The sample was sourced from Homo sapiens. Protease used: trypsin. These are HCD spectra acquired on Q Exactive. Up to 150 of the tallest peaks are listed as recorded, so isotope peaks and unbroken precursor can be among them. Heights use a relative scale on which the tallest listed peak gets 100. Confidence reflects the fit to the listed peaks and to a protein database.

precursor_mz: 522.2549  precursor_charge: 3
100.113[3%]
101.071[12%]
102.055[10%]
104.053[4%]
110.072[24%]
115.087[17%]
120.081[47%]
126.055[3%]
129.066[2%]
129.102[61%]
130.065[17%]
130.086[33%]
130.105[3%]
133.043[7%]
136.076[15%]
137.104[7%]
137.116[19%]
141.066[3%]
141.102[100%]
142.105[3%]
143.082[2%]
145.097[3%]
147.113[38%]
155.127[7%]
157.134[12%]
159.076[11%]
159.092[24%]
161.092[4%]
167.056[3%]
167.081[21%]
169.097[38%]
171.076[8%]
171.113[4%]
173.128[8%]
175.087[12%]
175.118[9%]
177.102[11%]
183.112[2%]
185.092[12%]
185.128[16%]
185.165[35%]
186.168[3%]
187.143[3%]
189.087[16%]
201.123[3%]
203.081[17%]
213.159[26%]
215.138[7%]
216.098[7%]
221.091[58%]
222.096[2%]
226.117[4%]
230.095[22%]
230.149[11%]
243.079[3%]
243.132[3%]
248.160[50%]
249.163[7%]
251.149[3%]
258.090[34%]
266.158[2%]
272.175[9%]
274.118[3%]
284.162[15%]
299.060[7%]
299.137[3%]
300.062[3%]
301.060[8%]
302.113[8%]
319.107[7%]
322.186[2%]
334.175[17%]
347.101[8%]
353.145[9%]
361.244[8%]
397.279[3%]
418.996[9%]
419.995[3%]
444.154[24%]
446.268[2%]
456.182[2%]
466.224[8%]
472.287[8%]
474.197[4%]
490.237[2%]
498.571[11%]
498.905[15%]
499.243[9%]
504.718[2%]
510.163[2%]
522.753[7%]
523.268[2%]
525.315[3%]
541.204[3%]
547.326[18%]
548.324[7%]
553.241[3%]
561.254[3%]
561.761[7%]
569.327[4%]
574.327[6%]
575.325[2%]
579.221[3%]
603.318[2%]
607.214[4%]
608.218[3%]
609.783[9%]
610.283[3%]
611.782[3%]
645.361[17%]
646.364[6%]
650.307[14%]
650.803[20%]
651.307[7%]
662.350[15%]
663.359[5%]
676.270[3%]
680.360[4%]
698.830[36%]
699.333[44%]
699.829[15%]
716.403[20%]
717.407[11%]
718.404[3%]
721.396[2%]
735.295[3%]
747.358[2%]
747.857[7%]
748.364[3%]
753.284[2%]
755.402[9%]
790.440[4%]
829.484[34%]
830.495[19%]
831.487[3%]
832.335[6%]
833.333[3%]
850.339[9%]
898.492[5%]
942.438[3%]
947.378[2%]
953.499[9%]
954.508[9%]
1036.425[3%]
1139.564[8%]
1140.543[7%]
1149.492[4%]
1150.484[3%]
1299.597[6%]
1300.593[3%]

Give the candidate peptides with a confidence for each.
1. APPC[Carbamidomethyl]E[Carbamidomethyl]YKDWLTK (confidence 0.90)

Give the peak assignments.
129.10 [y1-H2O]; 130.09 [y1-NH3]; 130.11 [y1-H2O 13C]; 133.04 [immonium C(cam)]; 136.08 [immonium Y]; 141.10 [a2]; 142.11 [a2 13C]; 147.11 [y1]; 159.09 [immonium W]; 169.10 [b2]; 230.15 [y2-H2O]; 248.16 [y2]; 249.16 [y2 13C]; 361.24 [y3]; 444.15 [internal-PC[Carbamidomethyl]E[Carbamidomethyl]]; 466.22 [y10³⁺]; 498.57 [y11³⁺]; 498.91 [y11³⁺ 13C]; 499.24 [y11³⁺ 13C2]; 510.16 [internal-C[Carbamidomethyl]E[Carbamidomethyl]Y]; 541.20 [internal-PPC[Carbamidomethyl]E[Carbamidomethyl]]; 547.33 [y4]; 548.32 [y4 13C]; 607.21 [internal-PC[Carbamidomethyl]E[Carbamidomethyl]Y]; 608.22 [internal-PC[Carbamidomethyl]E[Carbamidomethyl]Y 13C]; 650.31 [y9²⁺]; 650.80 [y9²⁺ 13C]; 651.31 [y9²⁺ 13C2]; 662.35 [y5]; 663.36 [y5 13C]; 698.83 [y10²⁺]; 699.33 [y10²⁺ 13C]; 699.83 [y10²⁺ 13C2]; 747.36 [y11²⁺]; 790.44 [y6]; 850.34 [internal-PC[Carbamidomethyl]E[Carbamidomethyl]YKD]; 953.50 [y7]; 954.51 [y7 13C]; 1139.56 [y8]; 1299.60 [y9]; 1300.59 [y9 13C]